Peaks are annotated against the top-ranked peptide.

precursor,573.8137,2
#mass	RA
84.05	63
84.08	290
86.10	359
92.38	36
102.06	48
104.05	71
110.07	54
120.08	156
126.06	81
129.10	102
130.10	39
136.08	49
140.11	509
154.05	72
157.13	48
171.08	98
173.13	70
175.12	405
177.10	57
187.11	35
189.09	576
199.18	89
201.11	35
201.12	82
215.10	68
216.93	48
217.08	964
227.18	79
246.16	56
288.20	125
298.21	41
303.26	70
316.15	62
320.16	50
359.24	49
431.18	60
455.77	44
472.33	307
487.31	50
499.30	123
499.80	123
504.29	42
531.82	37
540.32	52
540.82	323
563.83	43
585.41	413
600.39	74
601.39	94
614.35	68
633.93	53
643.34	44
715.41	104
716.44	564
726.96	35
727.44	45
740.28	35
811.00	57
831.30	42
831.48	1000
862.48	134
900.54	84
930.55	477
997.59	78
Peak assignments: 84.05 = imm E-18; 86.10 = imm L/I; 102.06 = imm E; 104.05 = imm M; 175.12 = y1; 187.11 = VD-28 internal; 189.09 = a2; 215.10 = VD internal; 217.08 = b2; 288.20 = y2; 298.21 = LK(prop) internal; 316.15 = b3; 431.18 = b4; 472.33 = y3; 585.41 = y4; 716.44 = y5; 831.48 = y6; 930.55 = y7
Putative peptide: SEVDMLK(prop)IR (90%)
Mods: propionylation on K7
Formula: C49H87N13O16S
Calculated monoisotopic mass: 1145.6114 Da
Explained intensity: 58%
Backbone bonds with an ion: 7 of 8
Residues the ladder does not order: S1-E2

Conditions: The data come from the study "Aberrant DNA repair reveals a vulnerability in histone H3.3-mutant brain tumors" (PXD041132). Species: Homo sapiens. Experimental condition: strain: U2OS; material: cells (histone gel bands from total extract). The digest was prepared with trypsin. Fragmentation: HCD; instrument: Q Exactive HF.